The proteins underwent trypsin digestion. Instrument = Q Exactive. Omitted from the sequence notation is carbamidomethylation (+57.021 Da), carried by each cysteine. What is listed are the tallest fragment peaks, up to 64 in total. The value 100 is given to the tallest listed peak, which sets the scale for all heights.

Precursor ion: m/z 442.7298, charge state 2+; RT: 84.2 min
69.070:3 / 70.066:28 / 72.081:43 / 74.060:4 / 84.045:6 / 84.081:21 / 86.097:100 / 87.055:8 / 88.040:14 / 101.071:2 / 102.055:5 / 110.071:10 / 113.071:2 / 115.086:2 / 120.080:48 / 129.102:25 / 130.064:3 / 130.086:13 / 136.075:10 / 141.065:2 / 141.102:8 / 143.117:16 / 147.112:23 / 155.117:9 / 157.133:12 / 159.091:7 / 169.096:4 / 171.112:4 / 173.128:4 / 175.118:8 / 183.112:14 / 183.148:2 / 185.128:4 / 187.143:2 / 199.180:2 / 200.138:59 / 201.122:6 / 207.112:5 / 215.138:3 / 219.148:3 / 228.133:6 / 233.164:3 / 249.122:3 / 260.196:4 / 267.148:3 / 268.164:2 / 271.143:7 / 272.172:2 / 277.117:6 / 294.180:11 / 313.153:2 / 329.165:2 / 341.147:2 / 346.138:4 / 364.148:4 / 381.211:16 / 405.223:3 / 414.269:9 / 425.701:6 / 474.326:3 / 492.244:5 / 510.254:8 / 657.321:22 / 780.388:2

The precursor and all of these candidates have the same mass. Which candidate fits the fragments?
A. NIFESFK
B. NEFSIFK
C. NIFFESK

A
b and y ions that find a matching peak: 7 for A, 2 for B and 5 for C.

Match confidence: 0.99
Peaks accounted for: 86.097 L/I immonium | 200.138 a2 | 120.080 F immonium | 129.102 y1-H2O | 147.112 y1 | 657.321 y5 | 84.081 K-NH3 immonium | 381.211 y3 | 130.086 y1-NH3 | 294.180 y2 | 510.254 y4 | 87.055 a1 | 84.045 E-H2O immonium | 228.133 b2 | 277.117 int FE | 102.055 E immonium | 492.244 y4-H2O | 364.148 int FES | 346.138 int FES-H2O | 249.122 int FE-CO | 329.165 y5++